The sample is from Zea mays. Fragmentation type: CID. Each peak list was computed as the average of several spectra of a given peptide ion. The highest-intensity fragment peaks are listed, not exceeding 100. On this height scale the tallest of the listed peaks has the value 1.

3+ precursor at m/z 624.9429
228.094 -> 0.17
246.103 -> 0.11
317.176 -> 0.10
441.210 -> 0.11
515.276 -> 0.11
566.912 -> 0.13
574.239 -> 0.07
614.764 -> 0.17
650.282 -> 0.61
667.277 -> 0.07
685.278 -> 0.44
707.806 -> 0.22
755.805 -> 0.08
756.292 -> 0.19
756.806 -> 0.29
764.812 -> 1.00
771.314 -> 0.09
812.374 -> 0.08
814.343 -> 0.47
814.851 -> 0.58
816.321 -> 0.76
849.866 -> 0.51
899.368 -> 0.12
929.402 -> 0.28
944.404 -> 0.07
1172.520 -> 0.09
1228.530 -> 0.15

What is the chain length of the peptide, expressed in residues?
The peptide has 17 residues.

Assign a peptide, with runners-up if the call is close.
- SSAVDNAGNQIMDEEHR (0.99)

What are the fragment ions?
| m/z | ion |
|---|---|
| 228.094 | b(3)-H2O |
| 246.103 | b(3) |
| 441.210 | y(3) |
| 566.912 | y(15)+++ |
| 574.239 | b(6) |
| 614.764 | y(10)++ |
| 650.282 | y(11)++ |
| 667.277 | y(5)-H2O |
| 685.278 | y(5) |
| 755.805 | y(13)-H2O++ |
| 756.292 | y(13)-NH3++ |
| 756.806 | y(13)-NH3++ 13C |
| 764.812 | y(13)++ |
| 814.343 | y(14)++ |
| 814.851 | y(14)++ 13C |
| 816.321 | b(9) |
| 849.866 | b(16)++ |
| 929.402 | y(7) |
| 944.404 | b(10) |
| 1228.530 | y(10) |